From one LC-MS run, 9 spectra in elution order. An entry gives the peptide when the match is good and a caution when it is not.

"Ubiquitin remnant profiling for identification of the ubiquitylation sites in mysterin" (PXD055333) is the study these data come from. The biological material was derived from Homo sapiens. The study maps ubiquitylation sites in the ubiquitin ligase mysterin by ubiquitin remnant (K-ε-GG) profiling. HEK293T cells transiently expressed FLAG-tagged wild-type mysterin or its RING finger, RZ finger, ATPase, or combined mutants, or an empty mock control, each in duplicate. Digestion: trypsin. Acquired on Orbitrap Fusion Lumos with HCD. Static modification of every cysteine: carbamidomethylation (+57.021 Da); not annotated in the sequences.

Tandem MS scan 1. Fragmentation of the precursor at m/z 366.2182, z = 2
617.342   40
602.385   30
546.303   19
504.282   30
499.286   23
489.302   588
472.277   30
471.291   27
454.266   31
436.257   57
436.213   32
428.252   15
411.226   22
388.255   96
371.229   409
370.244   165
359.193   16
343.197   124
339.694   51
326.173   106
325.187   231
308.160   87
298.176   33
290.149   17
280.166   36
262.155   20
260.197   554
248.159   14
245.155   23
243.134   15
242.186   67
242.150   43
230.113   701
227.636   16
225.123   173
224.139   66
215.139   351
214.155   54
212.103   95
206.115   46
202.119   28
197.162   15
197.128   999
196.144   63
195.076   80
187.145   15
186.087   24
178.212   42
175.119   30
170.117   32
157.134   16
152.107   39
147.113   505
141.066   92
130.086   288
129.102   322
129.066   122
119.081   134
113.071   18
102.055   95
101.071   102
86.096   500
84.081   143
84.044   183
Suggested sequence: not identified

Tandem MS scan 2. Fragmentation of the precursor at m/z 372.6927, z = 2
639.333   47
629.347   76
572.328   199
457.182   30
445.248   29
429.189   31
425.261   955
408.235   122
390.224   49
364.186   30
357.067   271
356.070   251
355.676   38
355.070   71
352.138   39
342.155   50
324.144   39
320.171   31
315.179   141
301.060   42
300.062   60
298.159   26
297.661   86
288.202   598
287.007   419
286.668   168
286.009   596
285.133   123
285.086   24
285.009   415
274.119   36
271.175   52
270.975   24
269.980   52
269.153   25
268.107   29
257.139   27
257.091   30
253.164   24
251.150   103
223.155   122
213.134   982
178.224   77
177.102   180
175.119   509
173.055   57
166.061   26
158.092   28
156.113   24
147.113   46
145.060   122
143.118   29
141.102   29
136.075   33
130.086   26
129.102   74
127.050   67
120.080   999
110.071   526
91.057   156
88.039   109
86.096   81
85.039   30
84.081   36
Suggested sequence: no reliable match

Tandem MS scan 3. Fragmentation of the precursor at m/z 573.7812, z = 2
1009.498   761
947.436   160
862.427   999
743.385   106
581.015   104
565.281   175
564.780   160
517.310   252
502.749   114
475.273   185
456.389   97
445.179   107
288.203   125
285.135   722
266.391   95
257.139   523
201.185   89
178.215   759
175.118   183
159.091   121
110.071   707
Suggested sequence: HFTEDIQTR
Assignment confidence: highly likely
Also possible: none found
Formula: C49H75N15O17 | Precursor error: +1.1 ppm | Matched intensity: 68% | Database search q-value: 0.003
Peaks accounted for: 862.427 = y7, 1009.498 = y8, 285.135 = b2, 110.071 = immonium H, 257.139 = a2, 517.310 = y4, 175.118 = y1, 565.281 = precursor-H2O^2 13C, 564.780 = precursor-H2O^2

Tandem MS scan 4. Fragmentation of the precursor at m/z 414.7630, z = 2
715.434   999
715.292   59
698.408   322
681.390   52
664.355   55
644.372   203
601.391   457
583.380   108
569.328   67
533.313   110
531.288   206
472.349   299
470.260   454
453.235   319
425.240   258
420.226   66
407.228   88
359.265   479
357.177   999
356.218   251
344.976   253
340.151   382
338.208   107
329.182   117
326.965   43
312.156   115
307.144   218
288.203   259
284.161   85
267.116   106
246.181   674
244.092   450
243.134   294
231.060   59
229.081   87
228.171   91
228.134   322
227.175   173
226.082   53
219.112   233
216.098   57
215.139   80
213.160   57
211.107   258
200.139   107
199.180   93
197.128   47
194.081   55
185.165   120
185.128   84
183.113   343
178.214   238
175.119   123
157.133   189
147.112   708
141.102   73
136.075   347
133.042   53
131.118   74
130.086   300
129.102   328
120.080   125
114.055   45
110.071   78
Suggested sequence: LNELLVK
Assignment confidence: highly likely
Also possible: none found
Formula: C38H69N9O11 | Precursor error: -0.2 ppm | Matched intensity: 68% | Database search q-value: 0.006 | Source protein: Heat shock protein 75 kDa, mitochondrial (TRAP1, Q12931) | Taxon: Homo sapiens
Peaks accounted for: 357.177 = b3, 715.434 = y6, 147.112 = y1, 246.181 = y2, 359.265 = y3, 601.391 = y5, 470.260 = b4, 244.092 = int NE, 340.151 = b3-NH3, 129.102 = y1-H2O, 228.134 = b2, 698.408 = y6-NH3, 453.235 = b4-NH3, 130.086 = y1-NH3, 472.349 = y4, 243.134 = int EL, 211.107 = b2-NH3, 356.218 = int ELL, 227.175 = int LL, 185.165 = int LV-CO, 329.182 = a3, 583.380 = y5-H2O, 200.139 = a2, 338.208 = int ELL-H2O, 199.180 = int LL-CO, 228.171 = y2-H2O, 215.139 = int EL-CO, 213.160 = int LV, 216.098 = int NE-CO, 226.082 = int NE-H2O

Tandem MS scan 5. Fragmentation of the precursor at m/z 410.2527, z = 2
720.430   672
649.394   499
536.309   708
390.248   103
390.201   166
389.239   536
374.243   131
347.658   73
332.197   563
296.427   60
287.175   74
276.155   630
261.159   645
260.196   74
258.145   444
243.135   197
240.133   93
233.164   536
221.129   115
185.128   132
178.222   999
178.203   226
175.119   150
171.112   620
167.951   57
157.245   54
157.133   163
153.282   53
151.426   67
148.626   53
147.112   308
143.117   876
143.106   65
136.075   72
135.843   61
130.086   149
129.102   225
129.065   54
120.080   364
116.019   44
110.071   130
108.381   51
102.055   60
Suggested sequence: VAIFIEK
Assignment confidence: highly likely
Also possible: none found
Formula: C40H66N8O10 | Precursor error: +0.8 ppm | Matched intensity: 76% | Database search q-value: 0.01 | Source protein: Protein RCC2 (RCC2, Q9P258) | Taxon: Homo sapiens
Peaks accounted for: 143.117 = a2, 536.309 = y4, 720.430 = y6, 261.159 = int IF, 276.155 = y2, 171.112 = b2, 332.197 = int AIF, 233.164 = int IF-CO, 389.239 = y3, 649.394 = y5, 258.145 = y2-H2O, 120.080 = immonium F, 147.112 = y1, 129.102 = y1-H2O, 243.135 = int IE, 390.201 = int FIE, 157.133 = int AI-CO, 130.086 = y1-NH3, 185.128 = int AI, 374.243 = int IFI, 102.055 = immonium E

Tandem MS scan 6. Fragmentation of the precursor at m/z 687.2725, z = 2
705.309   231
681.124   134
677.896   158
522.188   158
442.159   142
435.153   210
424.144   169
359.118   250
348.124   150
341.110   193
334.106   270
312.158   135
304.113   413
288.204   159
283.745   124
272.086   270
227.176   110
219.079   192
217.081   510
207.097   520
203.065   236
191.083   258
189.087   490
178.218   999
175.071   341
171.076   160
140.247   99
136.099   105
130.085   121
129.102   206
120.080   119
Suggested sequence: DSSSTNLESMDTS
Assignment confidence: highly likely
Also possible: none found
Formula: C51H84N14O28S | Precursor error: +0.3 ppm | Matched intensity: 59% | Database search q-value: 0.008 | Source protein: Cullin-associated NEDD8-dissociated protein 1 (CAND1, Q86VP6) | Taxon: Homo sapiens
Peaks accounted for: 207.097 = y2, 217.081 = int ES, 189.087 = y2-H2O, 304.113 = y3-H2O, 175.071 = a2, 334.106 = int SMD, 272.086 = b3-H2O, 191.083 = int SM-CO, 359.118 = b4-H2O, 203.065 = b2, 705.309 = b7, 435.153 = y4-H2O, 219.079 = int SM, 522.188 = y5-H2O, 348.124 = int ESM

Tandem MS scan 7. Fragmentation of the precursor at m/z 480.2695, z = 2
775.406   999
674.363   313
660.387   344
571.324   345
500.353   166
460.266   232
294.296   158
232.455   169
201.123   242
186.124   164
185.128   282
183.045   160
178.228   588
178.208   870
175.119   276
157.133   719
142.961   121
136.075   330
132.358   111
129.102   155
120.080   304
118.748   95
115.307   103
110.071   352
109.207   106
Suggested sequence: unassigned

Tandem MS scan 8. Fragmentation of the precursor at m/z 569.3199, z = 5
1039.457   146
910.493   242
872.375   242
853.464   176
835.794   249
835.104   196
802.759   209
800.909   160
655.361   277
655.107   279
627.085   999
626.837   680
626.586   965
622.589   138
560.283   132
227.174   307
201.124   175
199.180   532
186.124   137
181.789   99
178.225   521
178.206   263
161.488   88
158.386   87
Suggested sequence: not identified

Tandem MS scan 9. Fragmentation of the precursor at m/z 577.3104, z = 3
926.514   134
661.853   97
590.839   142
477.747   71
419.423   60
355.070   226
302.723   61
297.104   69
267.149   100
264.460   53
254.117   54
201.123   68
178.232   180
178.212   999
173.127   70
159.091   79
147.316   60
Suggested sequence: FFLSSGLIDKVDNFK
Assignment confidence: less likely
Also possible: none found
Peaks accounted for: 267.149 = a2, 661.853 = b12^2